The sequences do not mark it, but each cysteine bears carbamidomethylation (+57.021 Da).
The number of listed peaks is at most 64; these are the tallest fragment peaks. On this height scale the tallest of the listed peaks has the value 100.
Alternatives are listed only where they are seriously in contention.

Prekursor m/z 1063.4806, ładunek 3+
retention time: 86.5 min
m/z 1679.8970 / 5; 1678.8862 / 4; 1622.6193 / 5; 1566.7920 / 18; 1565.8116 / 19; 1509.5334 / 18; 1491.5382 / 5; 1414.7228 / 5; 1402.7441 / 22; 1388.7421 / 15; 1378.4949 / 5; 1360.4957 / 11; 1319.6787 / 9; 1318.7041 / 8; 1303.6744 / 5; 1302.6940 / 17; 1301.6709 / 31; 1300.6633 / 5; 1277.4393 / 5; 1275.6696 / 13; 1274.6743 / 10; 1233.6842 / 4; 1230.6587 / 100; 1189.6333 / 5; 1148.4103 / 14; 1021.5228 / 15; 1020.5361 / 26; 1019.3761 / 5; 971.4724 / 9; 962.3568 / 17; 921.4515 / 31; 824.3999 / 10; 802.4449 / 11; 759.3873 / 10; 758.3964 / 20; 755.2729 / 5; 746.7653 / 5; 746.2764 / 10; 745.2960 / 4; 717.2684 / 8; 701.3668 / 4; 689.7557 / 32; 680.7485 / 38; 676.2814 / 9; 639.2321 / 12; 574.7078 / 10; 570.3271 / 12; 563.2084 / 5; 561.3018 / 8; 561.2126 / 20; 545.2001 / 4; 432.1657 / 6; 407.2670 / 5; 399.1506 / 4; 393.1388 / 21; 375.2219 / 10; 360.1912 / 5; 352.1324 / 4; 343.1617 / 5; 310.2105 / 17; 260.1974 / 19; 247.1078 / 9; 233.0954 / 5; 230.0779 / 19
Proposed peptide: MFNEPQGCGEQTMIYTAPIVYGMYFLK - strong
Modified residues: only the fixed ones
Chemical formula: C145H214N32O41S4
Calculated mass: 3187.4527 Da
Error: -10.3 ppm
Share of listed intensity explained: 35%
Organism: Dreissena polymorpha
Order not fixed by the main ion series: M1-M13, T16-A17, P18-I19, L26-K27
Explained peaks: 260.1974 = y2, 407.2670 = y3, 570.3271 = y4, 701.3668 = y5, 758.3964 = y6, 921.4515 = y7, 1020.5361 = y8, 1230.6587 = y10, 1402.7441 = y12, 1565.8116 = y13, 1678.8862 = y14, 310.2105 = int PIV, 352.1324 = int YGM, 1679.8970 = y14 iso1

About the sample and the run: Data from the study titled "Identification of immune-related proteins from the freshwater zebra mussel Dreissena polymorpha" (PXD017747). The sample under study is from Dreissena polymorpha. The peptides result from digestion with trypsin. For these measurements the instrument was Q Exactive HF.